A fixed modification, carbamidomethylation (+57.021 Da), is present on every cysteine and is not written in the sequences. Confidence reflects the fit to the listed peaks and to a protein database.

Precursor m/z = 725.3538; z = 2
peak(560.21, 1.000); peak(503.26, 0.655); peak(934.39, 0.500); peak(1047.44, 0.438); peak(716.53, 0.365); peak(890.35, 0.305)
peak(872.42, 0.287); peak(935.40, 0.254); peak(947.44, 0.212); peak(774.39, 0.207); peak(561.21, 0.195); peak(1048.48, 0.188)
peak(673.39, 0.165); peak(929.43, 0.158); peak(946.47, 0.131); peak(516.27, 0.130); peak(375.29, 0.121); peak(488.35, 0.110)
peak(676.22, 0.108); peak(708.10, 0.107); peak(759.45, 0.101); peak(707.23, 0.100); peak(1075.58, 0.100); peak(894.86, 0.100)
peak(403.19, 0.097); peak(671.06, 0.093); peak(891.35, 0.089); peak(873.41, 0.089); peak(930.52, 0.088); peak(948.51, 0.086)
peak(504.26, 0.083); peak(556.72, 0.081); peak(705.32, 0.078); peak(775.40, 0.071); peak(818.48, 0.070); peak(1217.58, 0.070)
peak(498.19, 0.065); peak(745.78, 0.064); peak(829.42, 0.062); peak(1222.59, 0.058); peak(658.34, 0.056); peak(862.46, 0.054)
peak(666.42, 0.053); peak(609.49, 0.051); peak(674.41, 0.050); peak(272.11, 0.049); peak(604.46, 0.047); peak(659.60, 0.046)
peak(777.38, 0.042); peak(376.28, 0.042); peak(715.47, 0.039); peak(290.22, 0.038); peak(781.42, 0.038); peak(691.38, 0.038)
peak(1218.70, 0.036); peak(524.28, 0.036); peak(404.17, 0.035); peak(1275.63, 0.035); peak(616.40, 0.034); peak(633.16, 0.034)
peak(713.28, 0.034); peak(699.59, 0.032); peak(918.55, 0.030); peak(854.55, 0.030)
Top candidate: MTGIICTIGPACR (99%)
PTMs: only the fixed ones | Molecular formula: C59H104N18O18S3 | Error: -0.5 ppm | Matched intensity: 79% | Bonds covered: 9 of 12 | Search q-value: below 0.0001
Interpreted peaks: 272.11 b3-H2O | 290.22 b3 | 403.19 b4 | 404.17 b4 iso1 | 488.35 a5 | 498.19 b5-H2O | 503.26 y4 | 504.26 y4 iso1 | 516.27 b5 | 524.28 y9++ | 560.21 y5 | 561.21 y5 iso1 | 609.49 y11++ | 658.34 b6-H2O | 673.39 y6 | 674.41 y6 iso1 | 676.22 b6 | 716.53 p-H2O++ | 774.39 y7 | 775.40 y7 iso1 | 777.38 b7 | 862.46 a8 | 872.42 b8-H2O | 873.41 b8-H2O iso1 | 890.35 b8 | 891.35 b8 iso1 | 929.43 b9-H2O | 930.52 b9-H2O iso1 | 934.39 y8 | 935.40 y8 iso1 | 947.44 b9 | 948.51 b9 iso1 | 1047.44 y9 | 1048.48 y9 iso1 | 1217.58 y11 | 1218.70 y11 iso1 | 1275.63 b12

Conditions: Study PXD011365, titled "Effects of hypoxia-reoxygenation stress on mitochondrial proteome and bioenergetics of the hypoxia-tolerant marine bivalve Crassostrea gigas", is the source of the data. In terms of species, the sample is from Magallana gigas. The sample: material: gill mitochondria; extract: phosphoprotein-enriched mitochondrial proteins. Digested with trypsin. Fragment masses are of low resolution, good to about 0.5 m/z.